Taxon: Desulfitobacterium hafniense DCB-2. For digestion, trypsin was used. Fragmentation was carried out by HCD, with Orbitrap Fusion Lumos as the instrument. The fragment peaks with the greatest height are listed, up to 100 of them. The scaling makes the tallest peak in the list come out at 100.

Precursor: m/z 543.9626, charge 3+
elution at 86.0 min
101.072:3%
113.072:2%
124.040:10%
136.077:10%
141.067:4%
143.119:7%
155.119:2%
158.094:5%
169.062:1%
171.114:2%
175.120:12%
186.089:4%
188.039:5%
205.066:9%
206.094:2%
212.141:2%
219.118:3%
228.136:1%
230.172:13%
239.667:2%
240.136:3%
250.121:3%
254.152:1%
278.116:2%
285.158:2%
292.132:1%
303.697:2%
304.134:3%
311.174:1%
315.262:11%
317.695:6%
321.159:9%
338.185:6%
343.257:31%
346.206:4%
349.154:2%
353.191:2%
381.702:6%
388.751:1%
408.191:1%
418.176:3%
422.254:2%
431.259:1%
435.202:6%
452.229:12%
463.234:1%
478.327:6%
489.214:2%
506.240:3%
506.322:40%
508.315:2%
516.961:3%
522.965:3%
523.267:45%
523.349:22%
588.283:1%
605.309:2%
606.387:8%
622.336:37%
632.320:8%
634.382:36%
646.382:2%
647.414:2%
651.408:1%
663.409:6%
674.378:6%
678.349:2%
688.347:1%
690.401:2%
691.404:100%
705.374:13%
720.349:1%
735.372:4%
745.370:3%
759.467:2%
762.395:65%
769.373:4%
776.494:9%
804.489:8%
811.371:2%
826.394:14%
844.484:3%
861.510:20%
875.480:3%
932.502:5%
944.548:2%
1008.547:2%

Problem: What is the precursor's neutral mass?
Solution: From (m/z − 1.00728) × 3 we get 1628.866 Da.

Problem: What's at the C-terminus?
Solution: Arginine [R].

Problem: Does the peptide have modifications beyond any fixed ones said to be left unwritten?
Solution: Yes, as follows: a TMT 6/10/11-plex tag on the N-terminus and oxidation on M7.

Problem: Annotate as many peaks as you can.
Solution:
* 175.120 = y1
* 338.185 = y2
* 452.229 = y3
* 523.267 = y4
* 622.336 = y5
* 769.373 = y6
* 826.394 = y7
* 343.257 = b1
* 506.322 = b2
* 634.382 = b3
* 691.404 = b4
* 804.489 = b5
* 861.510 = b6
* 1008.547 = b7
* 158.094 = y1-NH3
* 321.159 = y2-NH3
* 435.202 = y3-NH3
* 506.240 = y4-NH3
* 605.309 = y5-NH3
* 705.374 = y6-CH4SO
* 762.395 = y7-CH4SO
* 875.480 = y8-CH4SO
* 932.502 = y9-CH4SO
* 674.378 = b4-NH3
* 844.484 = b6-NH3
* 944.548 = b7-CH4SO
* 315.262 = a1
* 478.327 = a2
* 606.387 = a3
* 663.409 = a4
* 776.494 = a5
* 143.119 = int GI-CO
* 171.114 = int GI
* 186.089 = int QG
* 205.066 = int GM(+15.99)
* 228.136 = int GIG
* 250.121 = int NY-CO
* 278.116 = int NY
* 285.158 = int VAN
* 292.132 = int YQ
* 304.134 = int GM(+15.99)V
* 349.154 = int YQG
* 101.072 = Imm-Q
* 136.077 = Imm-Y
* 230.172 = whole tag

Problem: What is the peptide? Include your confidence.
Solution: (+229.16)-LYQGIGM(+15.99)VANYR [firm, 99%]

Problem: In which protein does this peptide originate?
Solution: Peptidoglycan-binding LysM (Dhaf_2242, B8FSR2), residues 141 to 152.

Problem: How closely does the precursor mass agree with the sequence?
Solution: The calculated m/z is 543.9589, so the error is +6.9 ppm.